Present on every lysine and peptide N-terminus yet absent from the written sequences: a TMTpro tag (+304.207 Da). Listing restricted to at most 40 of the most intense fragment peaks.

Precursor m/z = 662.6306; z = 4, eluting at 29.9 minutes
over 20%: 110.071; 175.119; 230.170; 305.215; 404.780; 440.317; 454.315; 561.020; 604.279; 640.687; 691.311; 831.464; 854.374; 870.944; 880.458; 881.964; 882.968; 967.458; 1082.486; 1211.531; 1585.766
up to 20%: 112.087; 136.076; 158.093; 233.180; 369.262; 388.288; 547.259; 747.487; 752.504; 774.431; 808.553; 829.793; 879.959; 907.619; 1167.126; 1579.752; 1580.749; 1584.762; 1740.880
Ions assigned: 175.12 = y1 +R, 547.26 = y7, 604.28 = y8 +G, 691.31 = y9 +S, 854.37 = y10 +Y, 967.46 = y11 +I, 1082.49 = y12 +D, 1211.53 = y13 +E, 1740.88 = y15 +PK, 870.94 = y15(2+), 369.26 = b1(2+) +K, 808.55 = b2 +A, 404.78 = b2(2+), 907.62 = b3 +V, 454.32 = b3(2+), 561.02 = b7(3+), 158.09 = y1-NH3, 774.43 = int PKED, 112.09 = immonium R-NH3, 136.08 = immonium Y, 305.22 = tag ion
Suggested sequence: KAVPKEDIYSGGGGGGSR
Assignment confidence: 99%
Chemical formula: C97[13C]21H194N26[15N]6O35
Matched intensity: 60%
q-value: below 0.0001

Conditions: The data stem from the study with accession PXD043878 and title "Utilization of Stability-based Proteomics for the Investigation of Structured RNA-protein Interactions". Material from Homo sapiens was analysed. Experimental condition: strain: LNCaP; material: nuclear lysate. The proteins had been digested by trypsin. Note that the data were acquired on Orbitrap Exploris 480 with HCD fragmentation.